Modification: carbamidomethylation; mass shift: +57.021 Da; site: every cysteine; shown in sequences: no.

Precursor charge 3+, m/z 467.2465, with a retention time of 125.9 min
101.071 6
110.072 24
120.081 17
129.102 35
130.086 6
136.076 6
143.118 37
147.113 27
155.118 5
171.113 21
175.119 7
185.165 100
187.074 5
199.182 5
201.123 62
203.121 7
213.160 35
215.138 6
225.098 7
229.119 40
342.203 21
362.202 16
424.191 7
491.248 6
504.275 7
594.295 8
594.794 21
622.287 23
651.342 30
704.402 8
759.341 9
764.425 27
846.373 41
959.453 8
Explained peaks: {"y1": 147.113, "y3": 362.202, "y4": 491.248, "y5": 622.287, "y6": 759.341, "y7": 846.373, "y8": 959.453, "y10^2": 594.295, "b2": 213.160, "y1-H2O": 129.102, "y1-NH3": 130.086, "a2": 185.165, "internal IS": 201.123, "internal SH": 225.098, "internal LD": 229.119, "internal LDL": 342.203, "imm Q": 101.071, "imm H": 110.072}
Best hit: VLDLISHMESQK
Chance of being right: 0.99
Could also be: none in contention
Chemical formula: C60H102N16O20S
Calculated monoisotopic mass: 1398.7177 Da
Error: -0.0 ppm
Intensity explained: 69%
Bond coverage: 8 of 11
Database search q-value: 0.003
Residues the ladder does not order: V1-L2, D3-L4, S10-Q11

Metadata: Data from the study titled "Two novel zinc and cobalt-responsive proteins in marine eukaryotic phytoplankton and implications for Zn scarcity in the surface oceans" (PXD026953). Log-phase biomass pooled from duplicate cultures; SDS/HEPES lysis, DTT/iodoacetamide, magnetic bead (SP3-like) cleanup, overnight trypsin digestion; reverse-phase LC-MS/MS on a Q Exactive, technical triplicate injections, spectral counting. Recorded for this sample: organism: Thalassiosira pseudonana; strain: CCMP1335; material: whole cells; treatment: zinc added (no cobalt); time: log phase; medium: EDTA-buffered trace metal seawater medium. The enzyme used for digestion was trypsin. Measurements were performed with Q Exactive as the instrument.